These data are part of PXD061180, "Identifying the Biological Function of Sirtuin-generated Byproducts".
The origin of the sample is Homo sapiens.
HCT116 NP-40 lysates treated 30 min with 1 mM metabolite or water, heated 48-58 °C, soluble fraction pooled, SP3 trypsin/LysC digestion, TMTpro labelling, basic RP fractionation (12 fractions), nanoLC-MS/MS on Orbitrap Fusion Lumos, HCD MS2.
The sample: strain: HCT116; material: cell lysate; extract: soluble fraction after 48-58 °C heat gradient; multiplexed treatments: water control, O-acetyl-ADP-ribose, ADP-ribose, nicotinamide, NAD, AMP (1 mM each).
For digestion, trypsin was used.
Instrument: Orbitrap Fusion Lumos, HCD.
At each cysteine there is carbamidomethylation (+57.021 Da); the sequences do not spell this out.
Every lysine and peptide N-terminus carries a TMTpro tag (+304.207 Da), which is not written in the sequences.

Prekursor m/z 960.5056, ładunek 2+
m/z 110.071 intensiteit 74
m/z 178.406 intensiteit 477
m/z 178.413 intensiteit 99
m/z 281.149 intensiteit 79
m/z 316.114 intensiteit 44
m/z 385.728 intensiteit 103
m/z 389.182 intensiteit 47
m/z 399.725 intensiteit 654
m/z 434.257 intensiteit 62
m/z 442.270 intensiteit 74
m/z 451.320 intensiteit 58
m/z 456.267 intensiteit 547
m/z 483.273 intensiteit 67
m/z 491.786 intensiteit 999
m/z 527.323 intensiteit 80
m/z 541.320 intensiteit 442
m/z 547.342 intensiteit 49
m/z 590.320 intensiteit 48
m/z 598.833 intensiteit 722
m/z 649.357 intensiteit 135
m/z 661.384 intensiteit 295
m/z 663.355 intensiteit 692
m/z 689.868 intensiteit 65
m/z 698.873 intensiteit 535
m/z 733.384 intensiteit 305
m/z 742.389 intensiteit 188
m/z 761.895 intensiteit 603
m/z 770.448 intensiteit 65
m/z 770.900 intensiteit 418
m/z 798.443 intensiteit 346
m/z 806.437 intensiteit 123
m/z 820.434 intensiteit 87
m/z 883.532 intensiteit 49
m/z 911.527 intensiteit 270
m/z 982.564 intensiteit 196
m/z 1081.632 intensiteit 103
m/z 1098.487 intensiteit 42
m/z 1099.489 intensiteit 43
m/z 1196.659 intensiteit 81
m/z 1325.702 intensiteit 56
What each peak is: 281.15 (y2+ +VY), 434.26 (b1+ +E), 547.34 (b2+ +L), 661.38 (b3+ +N), 798.44 (b4+ +H), 911.53 (b5+ +L), 982.56 (b6+ +A), 1081.63 (b7+ +V), 541.32 (b7++), 1196.66 (b8+ +D), 598.83 (b8++), 1325.70 (b9+ +E), 663.36 (b9++), 698.87 (b10++ +A), 742.39 (b11++ +S), 770.90 (b12++ +G), 820.43 (b13++ +V), 590.32 (b8-NH3++), 689.87 (b10-H2O++), 733.38 (b11-H2O++), 761.90 (b12-H2O++), 770.45 (a4+), 883.53 (a5+), 316.11 (internal-DEA), 110.07 (imm H)
Shortlist: {"ELNHLAVDEASGVVY": 0.99}
PTMs: only the fixed ones
Molecular formula: C79[13C]7H135N19[15N]2O28
Precursor error: +0.3 ppm
Backbone bonds with an ion: 13 of 14
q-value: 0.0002
Source protein: Plexin-B2 (PLXNB2, O15031)
Residues: 33-47
Organism: Homo sapiens
Observed mass: 1918.997 Da